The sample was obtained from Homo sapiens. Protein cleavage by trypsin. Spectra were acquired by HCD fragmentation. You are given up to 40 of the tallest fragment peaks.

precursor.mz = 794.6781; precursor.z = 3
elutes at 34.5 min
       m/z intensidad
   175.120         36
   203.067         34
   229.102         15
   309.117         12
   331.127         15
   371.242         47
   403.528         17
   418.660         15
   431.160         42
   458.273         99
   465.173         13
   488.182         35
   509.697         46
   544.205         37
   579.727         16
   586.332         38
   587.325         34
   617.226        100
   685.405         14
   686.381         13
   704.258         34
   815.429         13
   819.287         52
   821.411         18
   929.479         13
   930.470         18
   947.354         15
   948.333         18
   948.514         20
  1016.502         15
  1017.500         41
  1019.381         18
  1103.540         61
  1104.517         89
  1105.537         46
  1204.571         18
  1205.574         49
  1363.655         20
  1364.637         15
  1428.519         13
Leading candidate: [Acetyl]-MGSDGESDQASATSSDEVQSPVR
P(correct): 90%
Also possible: nothing close
PTMs: acetylation on the N-terminus | Chemical formula: C92H148N28O44S | Monoisotopic mass: 2380.9925 Da | Precursor error: +8.4 ppm | Matched intensity: 28% | Protein's organism: Homo sapiens | Observed mass: 2381.012 Da | Residues the ladder does not order: M1-A12, D16-E17, P21-V22
Fragment assignments:
y4 458.273
y10 1103.540
y3 371.242
y5 586.332
y1 175.120
y11 1204.571
y9 1016.502
int. SDQ 331.127
y6 685.405
y8 929.479